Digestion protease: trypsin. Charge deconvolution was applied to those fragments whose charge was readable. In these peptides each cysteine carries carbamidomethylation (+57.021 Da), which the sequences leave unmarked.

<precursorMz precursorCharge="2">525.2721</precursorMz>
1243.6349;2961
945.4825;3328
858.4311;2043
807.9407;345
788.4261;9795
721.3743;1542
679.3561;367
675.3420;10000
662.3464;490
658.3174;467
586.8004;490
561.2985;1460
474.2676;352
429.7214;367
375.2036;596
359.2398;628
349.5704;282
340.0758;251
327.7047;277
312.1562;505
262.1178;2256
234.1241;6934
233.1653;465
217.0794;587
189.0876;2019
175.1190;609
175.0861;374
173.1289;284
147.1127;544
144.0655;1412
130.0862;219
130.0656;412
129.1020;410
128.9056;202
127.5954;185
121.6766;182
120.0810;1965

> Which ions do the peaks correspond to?
y6: 675.34
y7: 788.43
a2: 234.12
b2: 262.12
F immonium: 120.08
y5: 561.30
y3: 359.24
y1: 175.12
b3: 375.20
y6-NH3: 658.32
y4: 474.27

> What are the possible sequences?
1) NFINSDAIR | secure, 99%

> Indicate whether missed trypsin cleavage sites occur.
Missed sites: 0.